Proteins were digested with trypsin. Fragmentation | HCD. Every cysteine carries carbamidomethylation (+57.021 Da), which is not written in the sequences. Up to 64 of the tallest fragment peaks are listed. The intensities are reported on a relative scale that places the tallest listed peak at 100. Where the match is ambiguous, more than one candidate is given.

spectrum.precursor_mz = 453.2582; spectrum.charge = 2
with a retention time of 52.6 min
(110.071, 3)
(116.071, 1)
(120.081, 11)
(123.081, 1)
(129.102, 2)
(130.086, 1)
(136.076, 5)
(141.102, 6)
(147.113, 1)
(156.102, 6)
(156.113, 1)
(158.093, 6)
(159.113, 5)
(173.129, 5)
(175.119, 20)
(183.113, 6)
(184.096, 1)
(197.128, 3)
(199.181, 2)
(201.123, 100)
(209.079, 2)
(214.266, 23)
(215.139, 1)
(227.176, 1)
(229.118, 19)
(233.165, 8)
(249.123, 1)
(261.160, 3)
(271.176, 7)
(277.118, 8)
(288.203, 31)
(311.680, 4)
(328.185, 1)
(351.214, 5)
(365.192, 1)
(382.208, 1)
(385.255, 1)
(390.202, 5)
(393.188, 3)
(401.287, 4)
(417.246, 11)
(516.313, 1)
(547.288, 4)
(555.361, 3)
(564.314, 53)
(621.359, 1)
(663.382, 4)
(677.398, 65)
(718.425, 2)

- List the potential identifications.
  DIIFELR (very high)

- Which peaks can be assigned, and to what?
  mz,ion
175.119,y1
288.203,y2
417.246,y3
564.314,y4
677.398,y5
229.118,b2
158.093,y1-NH3
271.176,y2-NH3
547.288,y4-NH3
201.123,a2
199.181,internal II-CO
227.176,internal II
233.165,internal IF-CO
249.123,internal FE-CO
261.160,internal IF
277.118,internal FE
390.202,internal IFE
120.081,Imm-F

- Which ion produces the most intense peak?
  The peak at m/z 201.123 belongs to a2, i.e. the first 2 residues (DI), charge 1+, minus CO.